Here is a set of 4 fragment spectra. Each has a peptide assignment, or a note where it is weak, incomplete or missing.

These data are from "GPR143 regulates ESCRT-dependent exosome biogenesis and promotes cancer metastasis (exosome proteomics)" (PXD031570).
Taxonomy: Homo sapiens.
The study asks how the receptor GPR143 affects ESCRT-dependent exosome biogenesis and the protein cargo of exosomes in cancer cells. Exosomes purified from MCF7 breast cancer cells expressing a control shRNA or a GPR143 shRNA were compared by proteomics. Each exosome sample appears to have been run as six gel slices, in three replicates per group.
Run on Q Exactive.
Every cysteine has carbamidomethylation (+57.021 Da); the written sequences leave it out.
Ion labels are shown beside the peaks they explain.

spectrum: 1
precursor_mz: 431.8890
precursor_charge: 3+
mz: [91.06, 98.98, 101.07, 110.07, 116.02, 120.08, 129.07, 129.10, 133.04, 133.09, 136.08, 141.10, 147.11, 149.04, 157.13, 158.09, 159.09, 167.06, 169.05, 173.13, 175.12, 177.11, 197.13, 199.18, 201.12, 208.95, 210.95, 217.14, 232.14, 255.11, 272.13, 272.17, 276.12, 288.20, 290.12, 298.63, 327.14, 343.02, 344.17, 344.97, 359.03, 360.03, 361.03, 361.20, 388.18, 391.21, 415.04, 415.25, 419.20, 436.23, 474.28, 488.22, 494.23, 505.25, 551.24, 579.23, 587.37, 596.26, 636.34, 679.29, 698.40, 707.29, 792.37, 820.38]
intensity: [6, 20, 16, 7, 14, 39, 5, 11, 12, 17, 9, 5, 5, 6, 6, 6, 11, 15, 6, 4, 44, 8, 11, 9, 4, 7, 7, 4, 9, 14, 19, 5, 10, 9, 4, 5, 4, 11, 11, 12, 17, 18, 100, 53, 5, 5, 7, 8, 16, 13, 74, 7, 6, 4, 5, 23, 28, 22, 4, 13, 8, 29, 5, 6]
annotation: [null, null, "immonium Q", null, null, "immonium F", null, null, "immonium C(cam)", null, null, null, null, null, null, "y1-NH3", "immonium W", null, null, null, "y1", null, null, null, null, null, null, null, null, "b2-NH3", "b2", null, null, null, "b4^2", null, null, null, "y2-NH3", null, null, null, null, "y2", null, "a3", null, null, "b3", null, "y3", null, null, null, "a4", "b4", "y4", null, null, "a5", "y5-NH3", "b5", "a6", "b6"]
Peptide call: DRFCQLLWR (confidence 99%)
Precursor mass error: +0.3 ppm
Precursor neutral mass: 1292.645 Da

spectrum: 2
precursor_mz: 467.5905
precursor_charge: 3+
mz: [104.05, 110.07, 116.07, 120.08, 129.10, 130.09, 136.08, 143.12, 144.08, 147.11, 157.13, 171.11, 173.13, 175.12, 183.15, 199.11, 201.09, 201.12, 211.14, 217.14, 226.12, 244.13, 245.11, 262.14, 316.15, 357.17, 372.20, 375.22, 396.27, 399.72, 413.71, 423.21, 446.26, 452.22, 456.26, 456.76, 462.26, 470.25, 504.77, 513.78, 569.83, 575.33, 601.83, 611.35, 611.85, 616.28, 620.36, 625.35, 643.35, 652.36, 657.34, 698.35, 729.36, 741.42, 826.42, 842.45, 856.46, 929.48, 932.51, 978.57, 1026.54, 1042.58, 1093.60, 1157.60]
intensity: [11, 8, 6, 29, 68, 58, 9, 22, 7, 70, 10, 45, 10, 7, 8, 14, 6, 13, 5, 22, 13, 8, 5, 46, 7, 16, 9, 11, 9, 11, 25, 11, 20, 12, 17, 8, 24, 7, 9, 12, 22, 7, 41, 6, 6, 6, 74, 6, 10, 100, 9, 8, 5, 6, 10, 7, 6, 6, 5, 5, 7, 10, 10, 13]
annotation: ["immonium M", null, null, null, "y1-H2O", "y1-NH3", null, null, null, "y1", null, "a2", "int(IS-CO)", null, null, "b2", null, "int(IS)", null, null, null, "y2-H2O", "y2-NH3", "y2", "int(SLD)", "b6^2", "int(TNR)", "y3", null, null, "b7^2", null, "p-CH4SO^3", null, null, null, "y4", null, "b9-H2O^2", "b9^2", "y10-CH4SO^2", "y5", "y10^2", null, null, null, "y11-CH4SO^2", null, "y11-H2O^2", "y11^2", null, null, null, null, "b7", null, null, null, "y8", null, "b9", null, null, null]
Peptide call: PTNRPM[Oxidation]LISLDK (confidence 99%)
Precursor mass error: +0.2 ppm
Precursor neutral mass: 1399.750 Da

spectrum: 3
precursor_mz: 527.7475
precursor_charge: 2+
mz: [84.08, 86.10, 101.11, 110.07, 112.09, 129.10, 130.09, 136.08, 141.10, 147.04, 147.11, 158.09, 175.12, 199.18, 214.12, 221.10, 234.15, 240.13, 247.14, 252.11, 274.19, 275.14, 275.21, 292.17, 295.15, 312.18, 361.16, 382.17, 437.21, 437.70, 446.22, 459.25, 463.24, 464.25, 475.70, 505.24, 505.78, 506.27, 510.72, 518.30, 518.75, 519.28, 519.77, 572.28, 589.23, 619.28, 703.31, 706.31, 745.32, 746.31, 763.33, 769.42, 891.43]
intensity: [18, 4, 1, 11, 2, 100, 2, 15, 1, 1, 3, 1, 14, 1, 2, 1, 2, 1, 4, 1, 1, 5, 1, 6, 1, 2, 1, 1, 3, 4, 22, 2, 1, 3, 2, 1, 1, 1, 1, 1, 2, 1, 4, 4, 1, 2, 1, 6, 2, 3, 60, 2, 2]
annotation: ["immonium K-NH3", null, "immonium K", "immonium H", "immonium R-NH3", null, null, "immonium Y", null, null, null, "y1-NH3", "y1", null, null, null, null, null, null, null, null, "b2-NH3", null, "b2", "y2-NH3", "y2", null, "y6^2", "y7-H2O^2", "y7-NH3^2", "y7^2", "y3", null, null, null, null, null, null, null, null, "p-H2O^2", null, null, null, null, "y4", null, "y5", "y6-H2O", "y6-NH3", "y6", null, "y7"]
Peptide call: YKGSCFHR (confidence 99%)
Precursor mass error: -0.9 ppm
Precursor neutral mass: 1053.480 Da

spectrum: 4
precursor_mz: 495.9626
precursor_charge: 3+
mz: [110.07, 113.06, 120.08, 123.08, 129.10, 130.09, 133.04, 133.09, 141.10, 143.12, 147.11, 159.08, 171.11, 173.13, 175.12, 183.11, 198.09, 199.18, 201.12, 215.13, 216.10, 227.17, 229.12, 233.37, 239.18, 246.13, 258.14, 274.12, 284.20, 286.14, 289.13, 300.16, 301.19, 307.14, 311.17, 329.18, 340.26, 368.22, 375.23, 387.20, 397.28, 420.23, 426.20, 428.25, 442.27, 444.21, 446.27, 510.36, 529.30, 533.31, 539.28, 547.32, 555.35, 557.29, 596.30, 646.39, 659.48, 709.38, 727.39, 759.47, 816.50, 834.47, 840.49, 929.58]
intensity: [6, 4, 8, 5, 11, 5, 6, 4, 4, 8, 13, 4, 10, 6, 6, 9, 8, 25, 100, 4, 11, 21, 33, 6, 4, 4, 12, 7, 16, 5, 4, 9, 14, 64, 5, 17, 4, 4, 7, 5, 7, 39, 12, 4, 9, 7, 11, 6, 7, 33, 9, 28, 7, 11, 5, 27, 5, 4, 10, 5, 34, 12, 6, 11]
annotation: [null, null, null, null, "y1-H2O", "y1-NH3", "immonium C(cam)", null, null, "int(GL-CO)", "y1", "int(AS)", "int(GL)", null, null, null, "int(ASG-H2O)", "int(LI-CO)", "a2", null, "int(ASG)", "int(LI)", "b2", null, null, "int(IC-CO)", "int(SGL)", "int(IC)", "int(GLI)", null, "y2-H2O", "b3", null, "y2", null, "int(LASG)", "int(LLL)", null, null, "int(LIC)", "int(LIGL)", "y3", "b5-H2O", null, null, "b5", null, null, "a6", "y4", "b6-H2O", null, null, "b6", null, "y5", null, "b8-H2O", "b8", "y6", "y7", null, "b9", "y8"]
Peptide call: DLASGLIGLLLICK (confidence 70%) or DIASGLIGLLLICK (confidence 30%)
Precursor neutral mass: 1484.866 Da